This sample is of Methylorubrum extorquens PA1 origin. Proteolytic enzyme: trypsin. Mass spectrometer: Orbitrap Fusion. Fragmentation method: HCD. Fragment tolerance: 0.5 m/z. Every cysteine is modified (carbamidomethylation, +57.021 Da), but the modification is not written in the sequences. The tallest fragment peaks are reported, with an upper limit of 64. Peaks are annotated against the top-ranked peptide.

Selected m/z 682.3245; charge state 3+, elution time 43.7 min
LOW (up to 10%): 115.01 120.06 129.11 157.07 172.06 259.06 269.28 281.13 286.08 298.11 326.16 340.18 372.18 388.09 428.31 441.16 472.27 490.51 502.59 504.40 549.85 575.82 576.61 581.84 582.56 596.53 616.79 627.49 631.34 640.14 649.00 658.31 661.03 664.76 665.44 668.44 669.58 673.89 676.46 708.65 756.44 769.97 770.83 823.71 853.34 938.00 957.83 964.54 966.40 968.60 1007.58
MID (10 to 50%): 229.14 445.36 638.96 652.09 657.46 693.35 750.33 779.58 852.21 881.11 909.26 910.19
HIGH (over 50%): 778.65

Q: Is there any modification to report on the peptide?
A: Negative.

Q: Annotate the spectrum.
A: 502.59 y9 2+, 575.82 y10 2+ +F, 750.33 y13 2+ +NAY, 778.65 y14 2+ +G, 909.26 y17 2+ +GGF, 115.01 b2 +GG, 229.14 b3 +N, 286.08 b4 +G, 157.07 y1-H2O, 472.27 b6-H2O, 657.46 y11 2+ or b14-H2O 2+, 852.21 y15 2+ or b17 2+, 676.46 precursor-H2O 3+, 120.06 imm(F)

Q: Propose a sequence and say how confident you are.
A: GGNGGFGNAYFTTSTNRAPR
ID confidence: 0.99

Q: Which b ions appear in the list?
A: b2, b3 and b4.

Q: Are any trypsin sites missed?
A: 1 skipped, after R17.

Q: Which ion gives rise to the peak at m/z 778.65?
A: m/z: 778.65 | Ion: y14 2+ | Description: the last 14 residues (GNAYFTTSTNRAPR), charge 2+

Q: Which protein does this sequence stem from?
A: GTPase Obg (obg, A9VYM4), residues 120 to 139.